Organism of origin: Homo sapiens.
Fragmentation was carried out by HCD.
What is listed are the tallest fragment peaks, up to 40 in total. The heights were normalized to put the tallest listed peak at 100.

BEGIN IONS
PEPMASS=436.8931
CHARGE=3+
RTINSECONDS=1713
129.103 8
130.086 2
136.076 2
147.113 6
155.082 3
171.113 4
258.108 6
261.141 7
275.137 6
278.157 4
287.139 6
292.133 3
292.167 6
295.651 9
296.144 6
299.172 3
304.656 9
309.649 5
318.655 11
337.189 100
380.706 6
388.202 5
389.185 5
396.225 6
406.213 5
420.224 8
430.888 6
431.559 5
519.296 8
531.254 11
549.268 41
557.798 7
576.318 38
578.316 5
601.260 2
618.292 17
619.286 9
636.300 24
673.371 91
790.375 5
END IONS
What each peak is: 147.113 -> y1+ +K; 278.157 -> y2+ +M; 406.213 -> y3+ +Q; 519.296 -> y4+ +I; 576.318 -> y5+ +G; 673.371 -> y6+ +P; 337.189 -> y6++; 380.706 -> y7++ +S; 292.167 -> b2+ +KY; 420.224 -> b3+ +Q; 549.268 -> b4+ +E; 275.137 -> b4++; 636.300 -> b5+ +S; 318.655 -> b5++; 790.375 -> b7+ +PG; 129.103 -> y1-H2O+; 130.086 -> y1-NH3+; 388.202 -> y3-H2O+; 389.185 -> y3-NH3+; 531.254 -> b4-H2O+; 618.292 -> b5-H2O+; 309.649 -> b5-H2O++; 430.888 -> precursor-H2O+++; 155.082 -> internal PG; 171.113 -> internal GI; 258.108 -> internal QE; 299.172 -> internal GIQ; 396.225 -> internal PGIQ; 136.076 -> immonium Y
Assignment: KYQESPGIQMK (prob. 99%)
Modifications: none | Formula: C57H93N15O18S | Monoisotopic mass: 1307.6544 Da | Error: +2.4 ppm | Protein: Probable ATP-dependent RNA helicase DDX20 (DDX20, Q9UHI6) | Location: 710-720 | Precursor neutral mass: 1307.657 Da | Order taken from the database: K1-Y2